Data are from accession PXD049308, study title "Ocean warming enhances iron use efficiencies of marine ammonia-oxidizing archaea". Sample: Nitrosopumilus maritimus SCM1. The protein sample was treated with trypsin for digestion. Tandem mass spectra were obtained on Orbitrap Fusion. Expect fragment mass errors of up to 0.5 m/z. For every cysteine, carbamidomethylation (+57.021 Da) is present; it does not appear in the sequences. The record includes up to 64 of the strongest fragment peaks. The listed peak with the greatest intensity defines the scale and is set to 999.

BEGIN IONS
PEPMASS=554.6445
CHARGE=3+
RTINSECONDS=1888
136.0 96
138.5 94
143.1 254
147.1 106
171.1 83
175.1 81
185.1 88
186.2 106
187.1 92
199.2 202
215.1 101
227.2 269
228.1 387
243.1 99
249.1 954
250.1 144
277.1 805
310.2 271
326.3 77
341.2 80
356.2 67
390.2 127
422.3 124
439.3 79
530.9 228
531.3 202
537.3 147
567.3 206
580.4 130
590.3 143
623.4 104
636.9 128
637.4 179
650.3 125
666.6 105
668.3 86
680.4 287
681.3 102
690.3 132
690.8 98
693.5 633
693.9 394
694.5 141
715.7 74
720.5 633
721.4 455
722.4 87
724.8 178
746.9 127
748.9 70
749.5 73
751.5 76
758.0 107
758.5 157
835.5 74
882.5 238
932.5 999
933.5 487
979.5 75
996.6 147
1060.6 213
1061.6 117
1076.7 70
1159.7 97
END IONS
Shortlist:
#1 FEILVKPDPALEYK (prob. 99%)
Molecular formula: C80H124N16O22
Error: +2.4 ppm
Taxon: Nitrosopumilus maritimus
Neutral mass: 1660.912 Da
Stretches of unproven order: A10-L11
Peak assignments: 932.5 is y8, 249.1 is a2, 277.1 is b2, 693.5 is y12(2+), 720.5 is y6, 933.5 is y8 isotope, 310.2 is y2, 530.9 is y9(2+), 1060.6 is y9, 580.4 is y10(2+), 636.9 is y11(2+), 390.2 is b3, 1061.6 is y9 isotope, 758.0 is y13(2+), 147.1 is y1, 623.4 is y5, 1159.7 is y10, 136.0 is imm(Y), 439.3 is y3, 835.5 is y7, 748.9 is y13-H2O(2+)